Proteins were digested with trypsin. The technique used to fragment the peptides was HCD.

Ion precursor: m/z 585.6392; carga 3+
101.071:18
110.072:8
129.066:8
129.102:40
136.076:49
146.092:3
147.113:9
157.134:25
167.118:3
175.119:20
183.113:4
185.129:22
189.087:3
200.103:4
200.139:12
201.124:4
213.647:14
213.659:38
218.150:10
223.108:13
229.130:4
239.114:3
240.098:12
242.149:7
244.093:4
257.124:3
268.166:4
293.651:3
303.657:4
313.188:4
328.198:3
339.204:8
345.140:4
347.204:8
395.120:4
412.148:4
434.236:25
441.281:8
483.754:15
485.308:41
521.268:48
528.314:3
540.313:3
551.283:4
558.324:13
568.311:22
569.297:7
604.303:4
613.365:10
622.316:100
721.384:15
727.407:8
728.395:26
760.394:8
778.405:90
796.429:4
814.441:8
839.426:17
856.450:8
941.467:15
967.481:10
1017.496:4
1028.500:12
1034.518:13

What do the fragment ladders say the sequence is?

The 3+ precursor ion, m/z 585.6392, has neutral mass 1753.896 Da.

y series (read from the C-terminus; start 19.018, water plus a proton):
y1 175.119: +156.101 = R
y3 347.204: +172.085 = possibly A + T
y4 434.236: +87.032 = S
y5 521.268: +87.032 = S
y6 622.316: +101.048 = T
y7 721.384: +99.068 = V
y8 778.405: +57.021 = G
y9 941.467: +163.062 = Y
y10 1028.500: +87.033 = S
From the last y ion to the intact peptide (MH+): 726.40 = a gap, not read here

b series, read from the N-terminus, beginning at a proton (1.007):
b2 200.139: +199.132 = possibly A + K
b3 328.198: +128.059 = Q
b4 441.281: +113.083 = L/I
b5 528.314: +87.033 = S
b7 727.407: +199.093 = possibly A + Q
b8 814.441: +87.034 = S
b10 1034.518: +220.077 = possibly G + Y

What the steps support is (199.132 Da)QLS(199.093 Da)SYGVTSS(172.085 Da)R; they leave the rest open. I and L are not distinguished.

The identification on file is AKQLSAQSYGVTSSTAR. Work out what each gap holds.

199.132 Da is AK, whose residues add up to 199.132.
199.093 Da is AQ, whose residues add up to 199.096.
172.085 Da is TA, whose residues add up to 172.085.
Peptide mass: 1753.896 Da (calculated).

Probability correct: 99%
Peak assignments: 101.071 = Q immonium | 136.076 = Y immonium | 175.119 = y1 | 183.113 = b2-NH3 | 189.087 = TS internal | 200.103 = AQ internal | 200.139 = b2 | 201.124 = LS internal | 229.130 = y2-NH3 | 242.149 = QL internal | 328.198 = b3 | 347.204 = y3 | 434.236 = y4 | 441.281 = b4 | 521.268 = y5 | 528.314 = b5 | 604.303 = y6-H2O | 622.316 = y6 | 721.384 = y7 | 727.407 = b7 | 760.394 = y8-H2O | 778.405 = y8 | 796.429 = b8-H2O | 814.441 = b8 | 941.467 = y9 | 1017.496 = b10-NH3 | 1028.500 = y10 | 1034.518 = b10